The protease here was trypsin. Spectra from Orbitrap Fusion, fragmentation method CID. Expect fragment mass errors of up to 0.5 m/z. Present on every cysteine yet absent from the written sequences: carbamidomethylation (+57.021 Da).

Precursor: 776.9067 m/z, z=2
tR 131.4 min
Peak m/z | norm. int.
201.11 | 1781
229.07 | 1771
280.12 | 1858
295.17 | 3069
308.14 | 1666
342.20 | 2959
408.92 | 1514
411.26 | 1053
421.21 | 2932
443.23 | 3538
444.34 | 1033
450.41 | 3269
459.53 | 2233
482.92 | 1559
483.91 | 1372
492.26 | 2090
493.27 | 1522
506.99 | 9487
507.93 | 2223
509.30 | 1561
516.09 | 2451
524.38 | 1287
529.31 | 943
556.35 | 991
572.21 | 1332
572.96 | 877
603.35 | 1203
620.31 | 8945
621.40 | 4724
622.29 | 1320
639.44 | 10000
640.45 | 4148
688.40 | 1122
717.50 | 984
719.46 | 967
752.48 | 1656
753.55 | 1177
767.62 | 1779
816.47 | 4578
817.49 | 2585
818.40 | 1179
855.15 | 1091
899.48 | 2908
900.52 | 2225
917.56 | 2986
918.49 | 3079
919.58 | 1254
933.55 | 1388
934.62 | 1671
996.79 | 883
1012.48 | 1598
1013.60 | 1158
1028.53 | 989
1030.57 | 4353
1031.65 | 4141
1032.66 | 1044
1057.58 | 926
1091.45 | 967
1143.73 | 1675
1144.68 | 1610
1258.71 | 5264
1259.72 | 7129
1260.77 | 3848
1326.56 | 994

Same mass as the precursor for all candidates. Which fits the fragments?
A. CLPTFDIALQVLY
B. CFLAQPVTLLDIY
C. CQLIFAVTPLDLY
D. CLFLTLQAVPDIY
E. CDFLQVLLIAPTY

Select B (CFLAQPVTLLDIY).

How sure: very high
Assigned peaks: 280.12 [a2]; 295.17 [y2]; 308.14 [b2]; 421.21 [b3]; 492.26 [b4]; 603.35 [b5-17]; 620.31 [b5]; 621.40 [b5 13C]; 717.50 [b6]; 719.46 [y6-18]; 816.47 [b7]; 817.49 [b7 13C]; 899.48 [b8-18]; 917.56 [b8]; 933.55 [y8]; 1012.48 [b9-18]; 1013.60 [b9-18 13C]; 1030.57 [b9]; 1143.73 [b10]; 1258.71 [b11]